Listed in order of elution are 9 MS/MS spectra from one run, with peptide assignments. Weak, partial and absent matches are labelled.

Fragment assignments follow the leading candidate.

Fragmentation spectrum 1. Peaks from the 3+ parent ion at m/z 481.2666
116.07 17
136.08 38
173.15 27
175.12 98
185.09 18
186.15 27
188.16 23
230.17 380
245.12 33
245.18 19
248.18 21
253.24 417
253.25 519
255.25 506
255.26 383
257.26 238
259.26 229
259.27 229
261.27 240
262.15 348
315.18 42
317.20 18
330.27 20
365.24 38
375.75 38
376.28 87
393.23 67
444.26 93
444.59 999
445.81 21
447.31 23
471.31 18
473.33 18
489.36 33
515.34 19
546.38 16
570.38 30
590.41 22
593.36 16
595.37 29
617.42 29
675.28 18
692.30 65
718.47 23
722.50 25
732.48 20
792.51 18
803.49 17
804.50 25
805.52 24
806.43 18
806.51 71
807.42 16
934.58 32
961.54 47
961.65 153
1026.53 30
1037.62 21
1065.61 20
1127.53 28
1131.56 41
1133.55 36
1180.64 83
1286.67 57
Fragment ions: 175.12: y1 +R | 262.15: y2 +S | 692.30: y6 | 393.23: b1 +(+229.16)-Y | 375.75: b2(2+) +K(+229.16) | 934.58: b4 +PS | 1065.61: b5 +M | 1180.64: b6 +N(+0.98) | 245.12: y2-17 | 675.28: y6-17 | 732.48: b2-18 | 365.24: a1 | 722.50: a2 | 1037.62: a5 | 136.08: imm(Y) | 230.17: cleaved tag
Call: (+229.16)-YK(+229.16)PSMN(+0.98)SR, 80%

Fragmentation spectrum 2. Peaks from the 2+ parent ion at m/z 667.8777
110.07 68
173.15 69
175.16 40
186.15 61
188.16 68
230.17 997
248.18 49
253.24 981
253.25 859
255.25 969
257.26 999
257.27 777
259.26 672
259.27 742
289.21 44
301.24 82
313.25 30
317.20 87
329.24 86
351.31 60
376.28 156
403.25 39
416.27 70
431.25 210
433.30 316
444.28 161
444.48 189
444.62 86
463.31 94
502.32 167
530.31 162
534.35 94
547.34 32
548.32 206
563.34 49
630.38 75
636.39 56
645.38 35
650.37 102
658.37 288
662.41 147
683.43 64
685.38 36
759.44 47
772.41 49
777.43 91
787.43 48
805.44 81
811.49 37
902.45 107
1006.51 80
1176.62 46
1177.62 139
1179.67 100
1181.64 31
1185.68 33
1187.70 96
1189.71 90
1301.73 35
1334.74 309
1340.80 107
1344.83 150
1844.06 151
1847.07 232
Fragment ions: 376.28: y1 +K(+229.16) | 433.30: y2 +G | 548.32: y3 +N(+0.98) | 685.38: y4 +H | 772.41: y5 +S | 1006.51: y7 +SF | 329.24: b1 +(+229.16)-V | 416.27: b2 +S | 563.34: b3 +F | 650.37: b4 +S | 787.43: b5 +H | 902.45: b6 +N(+0.98) | 530.31: y3-18 | 301.24: a1 | 759.44: a5 | 1334.74: parent | 110.07: imm(H) | 230.17: cleaved tag
Call: (+229.16)-VSFSHN(+0.98)GK(+229.16), 90%
Molecular formula: C54[13C]8H97N13[15N]2O17
Calculated monoisotopic mass: 1333.7396 Da

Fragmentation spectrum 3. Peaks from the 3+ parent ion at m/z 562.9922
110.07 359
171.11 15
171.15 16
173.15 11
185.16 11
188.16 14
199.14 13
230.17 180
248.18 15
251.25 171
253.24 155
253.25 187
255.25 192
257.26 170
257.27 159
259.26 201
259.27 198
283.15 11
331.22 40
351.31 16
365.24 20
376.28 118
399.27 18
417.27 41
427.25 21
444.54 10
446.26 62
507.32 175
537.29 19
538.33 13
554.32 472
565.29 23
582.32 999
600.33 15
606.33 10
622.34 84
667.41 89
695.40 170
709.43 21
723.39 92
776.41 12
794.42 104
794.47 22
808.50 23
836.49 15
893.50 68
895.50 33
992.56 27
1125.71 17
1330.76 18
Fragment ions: 376.28: y1 +K(+229.16) | 507.32: y2 +M | 622.34: y3 +N(+0.98) | 723.39: y4 +T | 794.42: y5 +A | 893.50: y6 +V | 992.56: y7 +V | 331.22: b1 +(+229.16)-T | 582.32: b3 +NH | 695.40: b4 +L | 794.47: b5 +V | 776.41: y5-18 | 427.25: b2-18 | 565.29: b3-17 | 283.15: b3-17(2+) | 417.27: a2 | 554.32: a3 | 667.41: a4 | 171.11: internal-VA | 171.15: internal-VV-28 | 199.14: internal-VV | 110.07: imm(H) | 230.17: cleaved tag
Call: (+229.16)-TNHLVVATN(+0.98)MK(+229.16), 99%
Molecular formula: C68[13C]8H129N17[15N]2O21S
Calculated monoisotopic mass: 1685.9540 Da

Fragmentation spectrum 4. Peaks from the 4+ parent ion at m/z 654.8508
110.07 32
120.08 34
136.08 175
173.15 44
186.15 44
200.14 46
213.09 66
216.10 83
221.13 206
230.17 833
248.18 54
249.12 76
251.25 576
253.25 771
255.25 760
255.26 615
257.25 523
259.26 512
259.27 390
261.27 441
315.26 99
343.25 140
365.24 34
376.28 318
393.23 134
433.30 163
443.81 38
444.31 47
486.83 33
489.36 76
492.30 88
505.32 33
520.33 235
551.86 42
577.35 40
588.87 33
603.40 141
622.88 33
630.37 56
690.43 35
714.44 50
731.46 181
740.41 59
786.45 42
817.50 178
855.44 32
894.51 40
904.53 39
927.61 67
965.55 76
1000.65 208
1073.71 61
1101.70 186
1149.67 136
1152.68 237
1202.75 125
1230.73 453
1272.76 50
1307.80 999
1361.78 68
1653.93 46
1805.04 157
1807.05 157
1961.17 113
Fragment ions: 376.28: y1 +K(+229.16) | 433.30: y2 +G | 520.33: y3 +S | 740.41: y5 +GY | 855.44: y6 +N(+0.98) | 443.81: b4(2+) | 1000.65: b5 +N | 1101.70: b6 +T | 1230.73: b7 +E | 1361.78: b8 +M | 1073.71: a6 | 1202.75: a7 | 136.08: imm(Y) | 230.17: cleaved tag
Call: (+229.16)-K(+229.16)VTVNTEMTPDSN(+0.98)GYSGK(+229.16), 90%
Molecular formula: C104[13C]12H189N24[15N]3O38S
Calculated monoisotopic mass: 2615.3721 Da
Protein's organism: Mytilus galloprovincialis

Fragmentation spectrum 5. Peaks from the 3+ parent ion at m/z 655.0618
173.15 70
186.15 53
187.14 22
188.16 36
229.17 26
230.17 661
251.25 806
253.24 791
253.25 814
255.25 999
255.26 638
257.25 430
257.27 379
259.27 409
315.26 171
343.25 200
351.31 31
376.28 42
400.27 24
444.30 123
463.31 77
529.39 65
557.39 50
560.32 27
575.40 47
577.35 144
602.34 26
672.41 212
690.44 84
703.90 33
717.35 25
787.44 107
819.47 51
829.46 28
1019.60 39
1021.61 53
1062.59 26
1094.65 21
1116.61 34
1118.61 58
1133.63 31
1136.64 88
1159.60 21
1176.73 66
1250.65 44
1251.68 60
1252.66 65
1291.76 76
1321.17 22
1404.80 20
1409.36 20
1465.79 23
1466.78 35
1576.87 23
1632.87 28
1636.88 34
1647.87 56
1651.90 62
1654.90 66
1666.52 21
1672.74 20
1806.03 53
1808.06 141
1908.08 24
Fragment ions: 376.28: y1 +K(+229.16) | 463.31: y2 +S | 577.35: y3 +N | 690.44: y4 +I | 819.47: y5 +E | 1176.73: y6 +K(+229.16) | 1291.76: y7 +D | 703.90: y8(2+) +N(+0.98) | 343.25: b1 +(+229.16)-L | 444.30: b2 +T | 557.39: b3 +L | 672.41: b4 +N(+0.98) | 787.44: b5 +D | 560.32: y3-17 | 315.26: a1 | 529.39: a3 | 230.17: cleaved tag
Call: (+229.16)-LTLN(+0.98)DK(+229.16)EINSK(+229.16), 99%
Molecular formula: C78[13C]12H154N17[15N]3O27
Calculated monoisotopic mass: 1962.1606 Da
Protein's organism: Mytilus galloprovincialis

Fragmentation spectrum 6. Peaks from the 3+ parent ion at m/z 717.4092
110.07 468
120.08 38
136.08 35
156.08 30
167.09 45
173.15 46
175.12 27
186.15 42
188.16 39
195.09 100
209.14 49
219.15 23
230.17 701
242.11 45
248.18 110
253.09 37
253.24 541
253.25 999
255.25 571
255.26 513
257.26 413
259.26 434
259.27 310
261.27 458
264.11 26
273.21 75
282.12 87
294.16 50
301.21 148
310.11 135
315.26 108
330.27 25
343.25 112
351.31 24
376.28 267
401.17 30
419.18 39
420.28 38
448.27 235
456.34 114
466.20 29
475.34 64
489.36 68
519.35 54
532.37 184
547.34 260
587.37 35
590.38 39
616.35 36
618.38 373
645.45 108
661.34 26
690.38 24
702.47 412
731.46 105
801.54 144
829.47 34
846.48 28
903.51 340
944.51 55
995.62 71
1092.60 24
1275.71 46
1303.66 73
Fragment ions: 376.28: y1 +K(+229.16) | 475.34: y2 +V | 532.37: y3 +G | 645.45: y4 +L | 702.47: y5 +G | 801.54: y6 +V | 995.62: y8 +GH | 301.21: b1 +(+229.16)-A | 448.27: b2 +F | 547.34: b3 +V | 618.38: b4 +A | 731.46: b5 +I | 903.51: b7 +GD | 273.21: a1 | 420.28: a2 | 519.35: a3 | 590.38: a4 | 294.16: internal-GHV | 310.11: internal-GDH | 110.07: imm(H) | 120.08: imm(F) | 230.17: cleaved tag
Call: (+229.16)-AFVAIGDHN(+0.98)GHVGLGVK(+229.16), 98%
Molecular formula: C92[13C]8H158N24[15N]2O26
Calculated monoisotopic mass: 2149.2050 Da
Protein's organism: Mytilus galloprovincialis

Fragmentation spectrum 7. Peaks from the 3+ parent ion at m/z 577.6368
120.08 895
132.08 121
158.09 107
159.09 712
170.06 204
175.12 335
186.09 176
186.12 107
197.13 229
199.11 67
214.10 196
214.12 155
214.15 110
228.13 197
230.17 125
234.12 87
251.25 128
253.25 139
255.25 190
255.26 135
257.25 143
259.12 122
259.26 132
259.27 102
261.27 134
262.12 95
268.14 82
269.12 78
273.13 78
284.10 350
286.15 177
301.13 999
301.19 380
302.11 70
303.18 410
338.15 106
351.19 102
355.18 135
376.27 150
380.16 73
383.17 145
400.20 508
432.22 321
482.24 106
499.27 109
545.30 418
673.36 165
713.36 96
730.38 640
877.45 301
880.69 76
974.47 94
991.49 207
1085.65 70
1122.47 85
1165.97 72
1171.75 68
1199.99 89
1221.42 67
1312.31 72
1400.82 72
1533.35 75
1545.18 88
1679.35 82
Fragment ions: 175.12: y1 +R | 303.18: y2 +Q | 432.22: y3 +E | 545.30: y4 +I | 673.36: y5 +Q | 730.38: y6 +G | 877.45: y7 +F | 991.49: y8 +N | 301.13: b2 +WN | 400.20: b3 +V | 499.27: b4 +V | 158.09: y1-17 | 286.15: y2-17 | 713.36: y6-17 | 974.47: y8-17 | 284.10: b2-17 | 383.17: b3-17 | 482.24: b4-17 | 273.13: a2 | 186.09: internal-GQ | 186.12: internal-NV-28 | 214.12: internal-NV | 228.13: internal-VQ | 234.12: internal-NF-28 | 262.12: internal-NF | 120.08: imm(F) | 159.09: imm(W)
Call: WNVVQINFGQIEQR, 99%
Molecular formula: C78H119N23O22
Calculated monoisotopic mass: 1729.8900 Da
Protein's organism: Mytilus galloprovincialis

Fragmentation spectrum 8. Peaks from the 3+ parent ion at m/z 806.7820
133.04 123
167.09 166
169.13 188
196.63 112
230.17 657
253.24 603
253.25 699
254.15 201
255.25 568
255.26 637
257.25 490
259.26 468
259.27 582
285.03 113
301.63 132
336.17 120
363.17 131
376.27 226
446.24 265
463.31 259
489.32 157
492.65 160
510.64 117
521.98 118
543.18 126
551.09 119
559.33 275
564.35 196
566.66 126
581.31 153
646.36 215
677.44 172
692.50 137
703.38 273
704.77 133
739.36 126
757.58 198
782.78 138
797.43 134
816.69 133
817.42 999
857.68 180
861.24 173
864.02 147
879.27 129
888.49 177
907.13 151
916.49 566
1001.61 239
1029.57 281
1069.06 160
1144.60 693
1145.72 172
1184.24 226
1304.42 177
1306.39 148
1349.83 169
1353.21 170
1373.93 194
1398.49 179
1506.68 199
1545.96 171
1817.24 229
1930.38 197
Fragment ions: 376.27: y1 +K(+229.16) | 463.31: y2 +S | 564.35: y3 +T | 677.44: y4 +L | 1001.61: y8 | 446.24: b2 +(+229.16)-SE | 559.33: b3 +L | 646.36: b4 +S | 703.38: b5 +G | 817.42: b6 +N | 916.49: b7 +V | 1029.57: b8 +I | 1144.60: b9 +D | 888.49: a7 | 254.15: internal-PVG | 133.04: imm(C(cam)) | 230.17: cleaved tag
Call: (+229.16)-SELSGNVIDLC(+57.02)PVGALTSK(+229.16), 99%
Molecular formula: C99[13C]8H182N24[15N]2O34S
Calculated monoisotopic mass: 2417.3242 Da
Protein's organism: Mytilus galloprovincialis

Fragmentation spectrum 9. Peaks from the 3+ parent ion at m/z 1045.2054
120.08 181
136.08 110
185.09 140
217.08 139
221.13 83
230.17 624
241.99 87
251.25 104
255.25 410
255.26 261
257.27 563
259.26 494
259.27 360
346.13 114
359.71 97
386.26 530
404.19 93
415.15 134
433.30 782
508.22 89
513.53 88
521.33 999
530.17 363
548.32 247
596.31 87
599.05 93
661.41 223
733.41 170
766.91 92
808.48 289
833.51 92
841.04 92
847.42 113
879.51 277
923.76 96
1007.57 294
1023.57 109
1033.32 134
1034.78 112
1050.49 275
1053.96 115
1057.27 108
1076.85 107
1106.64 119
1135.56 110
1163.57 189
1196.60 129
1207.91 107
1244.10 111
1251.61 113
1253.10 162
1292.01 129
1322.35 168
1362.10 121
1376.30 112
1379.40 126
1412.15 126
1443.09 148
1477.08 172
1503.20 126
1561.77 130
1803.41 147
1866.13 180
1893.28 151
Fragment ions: 433.30: y2 +GK(+229.16) | 548.32: y3 +D | 661.41: y4 +L | 808.48: y5 +F | 879.51: y6 +A | 1007.57: y7 +Q | 1106.64: y8 +V | 521.33: b2 +YK(+229.16) | 733.41: b4 +PD | 1050.49: b7 +SDD | 1163.57: b8 +L | 346.13: internal-SEE | 415.15: internal-PDSD | 530.17: internal-PDSDD | 120.08: imm(F) | 136.08: imm(Y) | 230.17: cleaved tag
Call: YK(+229.16)PDSDDLSEEAVTTFVQAFLDGK(+229.16), 90%
Molecular formula: C135[13C]8H219N29[15N]2O47
Calculated monoisotopic mass: 3132.5909 Da

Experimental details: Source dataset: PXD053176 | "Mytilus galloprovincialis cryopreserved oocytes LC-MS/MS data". Derived from Mytilus galloprovincialis. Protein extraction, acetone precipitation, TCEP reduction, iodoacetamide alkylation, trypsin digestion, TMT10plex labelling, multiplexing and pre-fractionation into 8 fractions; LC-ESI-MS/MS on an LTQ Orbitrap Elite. The protease used was trypsin. These spectra were measured on LTQ Orbitrap Elite.